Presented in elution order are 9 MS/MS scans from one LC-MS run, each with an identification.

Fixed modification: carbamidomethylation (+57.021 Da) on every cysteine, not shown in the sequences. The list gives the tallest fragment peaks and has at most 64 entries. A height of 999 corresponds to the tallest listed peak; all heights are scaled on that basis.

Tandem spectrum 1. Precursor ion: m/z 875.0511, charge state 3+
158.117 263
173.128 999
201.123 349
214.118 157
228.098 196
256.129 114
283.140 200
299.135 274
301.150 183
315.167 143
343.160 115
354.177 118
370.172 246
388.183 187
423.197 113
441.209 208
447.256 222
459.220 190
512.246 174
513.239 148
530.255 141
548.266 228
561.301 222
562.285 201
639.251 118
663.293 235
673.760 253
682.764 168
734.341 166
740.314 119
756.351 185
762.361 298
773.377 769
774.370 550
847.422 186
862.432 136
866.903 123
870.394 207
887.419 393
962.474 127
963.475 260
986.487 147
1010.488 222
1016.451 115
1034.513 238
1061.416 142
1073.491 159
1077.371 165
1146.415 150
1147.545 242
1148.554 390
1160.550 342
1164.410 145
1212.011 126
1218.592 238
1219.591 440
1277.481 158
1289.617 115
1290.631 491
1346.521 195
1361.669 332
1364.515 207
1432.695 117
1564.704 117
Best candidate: TVNYDSHDETDSVSSVNPDNGKDK (0.90)
Precursor mass error: -0.1 ppm; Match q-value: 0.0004
Peak annotations: a2 173.128, b2 201.123, int SVN-H2O 283.140, int SVN 301.150, b3 315.167, int SSVN 388.183, y4 447.256, int PDNGK 512.246, y5 561.301, b11++ 639.251, b12-H2O++ 673.760, b12++ 682.764, y7-NH3 756.351, y7 773.377, y8-NH3 870.394, y8 887.419, y9 986.487, b9 1061.416, y11 1160.550, y22++ 1212.011, b11 1277.481, b12-H2O 1346.521, b12 1364.515

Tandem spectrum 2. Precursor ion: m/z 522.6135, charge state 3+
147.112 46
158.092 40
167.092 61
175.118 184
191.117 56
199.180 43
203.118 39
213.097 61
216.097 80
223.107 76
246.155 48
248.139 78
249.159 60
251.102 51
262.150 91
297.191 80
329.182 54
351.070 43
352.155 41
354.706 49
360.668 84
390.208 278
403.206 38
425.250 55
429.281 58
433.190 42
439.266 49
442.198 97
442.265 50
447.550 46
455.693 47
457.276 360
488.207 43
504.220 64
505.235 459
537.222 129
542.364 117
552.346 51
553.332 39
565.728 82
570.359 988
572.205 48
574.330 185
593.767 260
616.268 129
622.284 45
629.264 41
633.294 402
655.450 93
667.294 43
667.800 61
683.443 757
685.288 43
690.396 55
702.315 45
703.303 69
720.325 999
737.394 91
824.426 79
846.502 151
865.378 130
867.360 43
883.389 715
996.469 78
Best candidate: KGSAILIYSQDQSR (0.99)
Precursor mass error: -1.4 ppm; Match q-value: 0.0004
Peak annotations: y1-NH3 158.092, y1 175.118, int SQ 216.097, int YS-CO 223.107, int YS 251.102, y2 262.150, int GSAI 329.182, y6-NH3++ 352.155, y6++ 360.668, y3 390.208, a5 429.281, y7-H2O++ 433.190, b5-H2O 439.266, y7++ 442.198, b5 457.276, y4-NH3 488.207, y4 505.235, a6 542.364, b6-H2O 552.346, b6-NH3 553.332, b6 570.359, y5-NH3 616.268, y5 633.294, a7 655.450, b7 683.443, y6-H2O 702.315, y6-NH3 703.303, y6 720.325, b8 846.502, y7-H2O 865.378, y7 883.389, y8 996.469

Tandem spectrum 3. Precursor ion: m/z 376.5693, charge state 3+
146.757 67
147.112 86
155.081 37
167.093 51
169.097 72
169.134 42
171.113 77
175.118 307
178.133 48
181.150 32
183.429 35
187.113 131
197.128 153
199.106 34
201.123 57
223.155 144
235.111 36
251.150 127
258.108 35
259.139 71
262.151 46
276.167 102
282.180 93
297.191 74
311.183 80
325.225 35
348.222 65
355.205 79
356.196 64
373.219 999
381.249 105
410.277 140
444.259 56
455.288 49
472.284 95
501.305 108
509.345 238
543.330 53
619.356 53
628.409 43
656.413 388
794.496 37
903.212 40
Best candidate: KPAIVFVPTR (0.99)
Precursor mass error: -0.2 ppm; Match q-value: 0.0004
Peak annotations: int PA 169.097, int PT-CO 171.113, y1 175.118, y3++ 187.113, b4-NH3++ 197.128, int PT 199.106, y2-NH3 259.139, y2 276.167, int PAI 282.180, b3 297.191, y3-H2O 355.205, y3-NH3 356.196, y3 373.219, int PAIV 381.249, b4 410.277, y4 472.284, b5 509.345, y5 619.356, b6 656.413

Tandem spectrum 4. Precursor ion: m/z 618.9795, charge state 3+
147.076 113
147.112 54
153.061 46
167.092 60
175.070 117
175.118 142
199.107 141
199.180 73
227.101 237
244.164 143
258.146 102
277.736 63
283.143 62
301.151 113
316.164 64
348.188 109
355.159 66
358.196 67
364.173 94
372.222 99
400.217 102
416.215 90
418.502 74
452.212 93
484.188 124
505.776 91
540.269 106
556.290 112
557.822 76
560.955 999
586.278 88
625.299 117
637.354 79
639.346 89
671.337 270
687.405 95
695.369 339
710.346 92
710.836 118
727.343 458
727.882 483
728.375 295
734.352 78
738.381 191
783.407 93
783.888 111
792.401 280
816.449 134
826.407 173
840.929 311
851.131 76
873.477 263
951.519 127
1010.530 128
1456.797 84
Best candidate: SSPELTETHGEALLQSR (0.99)
Precursor mass error: +2.6 ppm; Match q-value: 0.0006
Peak annotations: a2 147.076, b2 175.070, y1 175.118, y7-NH3++ 400.217, y9++ 505.776, y10++ 556.290, y15+++ 560.955, y12++ 671.337, y6 687.405, y13++ 727.882, y14-H2O++ 783.407, y14-NH3++ 783.888, y14++ 792.401, y7 816.449, y15++ 840.929, y8 873.477, y9 1010.530

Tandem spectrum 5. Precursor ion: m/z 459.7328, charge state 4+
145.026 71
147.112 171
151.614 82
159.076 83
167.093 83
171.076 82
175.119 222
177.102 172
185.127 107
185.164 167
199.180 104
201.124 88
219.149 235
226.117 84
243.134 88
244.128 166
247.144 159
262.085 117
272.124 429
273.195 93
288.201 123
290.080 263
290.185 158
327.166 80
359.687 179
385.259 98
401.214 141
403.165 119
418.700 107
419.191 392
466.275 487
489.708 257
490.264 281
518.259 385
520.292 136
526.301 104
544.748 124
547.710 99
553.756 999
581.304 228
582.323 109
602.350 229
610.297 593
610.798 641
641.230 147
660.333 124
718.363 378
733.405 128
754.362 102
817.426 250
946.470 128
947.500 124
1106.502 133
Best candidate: FVDGVVICEVHDYRK (0.99)
Precursor mass error: -0.8 ppm; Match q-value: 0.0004
Peak annotations: y1 147.112, a2 219.149, b2 247.144, int CE-CO 262.085, int VDG 272.124, int CE 290.080, y5++ 359.687, int ICE 403.165, b4 419.191, y3 466.275, a5 490.264, b5 518.259, y8-H2O++ 544.748, y8++ 553.756, y4 581.304, y9++ 610.297, y9++ isotope 610.798, y5 718.363, y6 817.426, y7 946.470, y8 1106.502

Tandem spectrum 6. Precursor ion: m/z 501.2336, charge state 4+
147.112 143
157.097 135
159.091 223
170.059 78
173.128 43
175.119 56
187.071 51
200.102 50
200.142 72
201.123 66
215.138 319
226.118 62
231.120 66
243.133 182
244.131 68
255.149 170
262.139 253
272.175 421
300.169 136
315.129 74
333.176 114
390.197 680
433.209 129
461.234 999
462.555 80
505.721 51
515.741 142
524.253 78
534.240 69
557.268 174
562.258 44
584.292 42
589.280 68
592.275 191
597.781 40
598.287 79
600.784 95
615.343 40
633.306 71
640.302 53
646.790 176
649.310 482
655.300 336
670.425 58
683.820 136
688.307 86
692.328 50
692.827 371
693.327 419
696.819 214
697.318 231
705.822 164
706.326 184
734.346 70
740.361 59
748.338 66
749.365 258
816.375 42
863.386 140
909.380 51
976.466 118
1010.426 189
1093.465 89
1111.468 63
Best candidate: WLTASHHVDFDTMAGADK (0.99)
Precursor mass error: +0.1 ppm; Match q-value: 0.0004
Peak annotations: y1 147.112, Imm-W 159.091, int AD 187.071, int AGA 200.102, int LT 215.138, y5++ 231.120, y2-H2O 244.131, y2 262.139, a2 272.175, b2 300.169, int AGAD 315.129, y3 333.176, y4 390.197, y5 461.234, b9++ 524.253, y6 592.275, b10++ 597.781, b11++ 655.300, y7 693.327, b12-H2O++ 696.819, b12-H2O++ isotope 697.318, b12++ 705.822, b12++ isotope 706.326

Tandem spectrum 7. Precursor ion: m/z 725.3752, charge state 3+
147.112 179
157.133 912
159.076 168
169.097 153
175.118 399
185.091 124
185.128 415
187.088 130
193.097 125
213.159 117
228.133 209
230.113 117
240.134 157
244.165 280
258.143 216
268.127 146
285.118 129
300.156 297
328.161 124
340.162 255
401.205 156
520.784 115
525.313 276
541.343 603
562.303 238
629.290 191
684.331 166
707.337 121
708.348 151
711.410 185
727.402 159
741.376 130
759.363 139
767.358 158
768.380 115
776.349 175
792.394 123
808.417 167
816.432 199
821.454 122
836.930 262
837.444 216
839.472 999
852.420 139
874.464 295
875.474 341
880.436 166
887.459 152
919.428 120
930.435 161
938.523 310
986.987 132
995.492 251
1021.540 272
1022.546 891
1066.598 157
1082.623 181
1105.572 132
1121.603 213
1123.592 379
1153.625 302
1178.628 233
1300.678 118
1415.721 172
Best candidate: ALDTTGTVDFSQVGASVHQLK (0.99)
Precursor mass error: +1.0 ppm; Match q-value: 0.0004
Peak annotations: y1 147.112, a2 157.133, b2 185.128, int VGA 228.133, int GTV-H2O 240.134, int GTV 258.143, b3 300.156, b4 401.205, y4 525.313, y6 711.410, b8-H2O 741.376, y15++ 808.417, y8-H2O 821.454, y16++ 836.930, y8 839.472, y17++ 887.459, y9 938.523, y19-NH3++ 986.987, y19++ 995.492, y10 1066.598, y11 1153.625, y12 1300.678, y13 1415.721

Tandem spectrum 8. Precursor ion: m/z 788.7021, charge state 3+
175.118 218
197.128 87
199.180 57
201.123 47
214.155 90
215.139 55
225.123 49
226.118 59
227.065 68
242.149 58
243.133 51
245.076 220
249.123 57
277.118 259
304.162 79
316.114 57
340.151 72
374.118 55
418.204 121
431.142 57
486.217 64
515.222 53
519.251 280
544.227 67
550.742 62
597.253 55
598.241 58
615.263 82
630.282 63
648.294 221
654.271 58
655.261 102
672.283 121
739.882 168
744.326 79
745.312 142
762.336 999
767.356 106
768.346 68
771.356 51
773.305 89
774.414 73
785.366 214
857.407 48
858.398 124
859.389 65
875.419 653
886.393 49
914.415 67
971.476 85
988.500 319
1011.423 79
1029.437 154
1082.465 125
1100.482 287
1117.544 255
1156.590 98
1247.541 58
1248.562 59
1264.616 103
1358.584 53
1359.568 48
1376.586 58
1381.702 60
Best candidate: QIDEEGIEDAFELLNETNER (0.99)
Precursor mass error: +3.4 ppm; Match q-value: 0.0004
Peak annotations: y1 175.118, a2 214.155, int IE-CO 215.139, b2-NH3 225.123, int DE-H2O 227.065, b2 242.149, int IE 243.133, int DE 245.076, int FE-CO 249.123, int FE 277.118, y2 304.162, int EEG 316.114, b3-NH3 340.151, int DEE 374.118, y3 418.204, int DEEG 431.142, b4 486.217, y4 519.251, b5-H2O 597.253, b5-NH3 598.241, b5 615.263, y5-H2O 630.282, y5 648.294, b6-H2O 654.271, b6-NH3 655.261, b6 672.283, y6-H2O 744.326, y6-NH3 745.312, y6 762.336, b7-H2O 767.356, b7-NH3 768.346, b7 785.366, y7-H2O 857.407, y7-NH3 858.398, y7 875.419, b8 914.415, y8-NH3 971.476, y8 988.500, b9-H2O 1011.423, b9 1029.437, b10-H2O 1082.465, b10 1100.482, y9 1117.544, b11 1247.541, y10 1264.616, b12-H2O 1358.584, b12-NH3 1359.568, b12 1376.586

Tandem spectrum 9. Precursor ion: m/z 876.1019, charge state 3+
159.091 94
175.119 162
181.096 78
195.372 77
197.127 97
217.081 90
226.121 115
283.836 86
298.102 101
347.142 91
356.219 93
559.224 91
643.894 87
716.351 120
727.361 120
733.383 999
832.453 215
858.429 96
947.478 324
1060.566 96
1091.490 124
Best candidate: ADSPTLAAFSEFISELDVPSSSSIR (0.90)
Precursor mass error: +1.1 ppm; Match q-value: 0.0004
Peak annotations: y1 175.119, int VP 197.127, int SE 217.081, y7-NH3 716.351, b8 727.361, y7 733.383, y8 832.453, y9 947.478, y10 1060.566

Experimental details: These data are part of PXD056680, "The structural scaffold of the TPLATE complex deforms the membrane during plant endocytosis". The sample was obtained from Arabidopsis thaliana. The protease here was trypsin.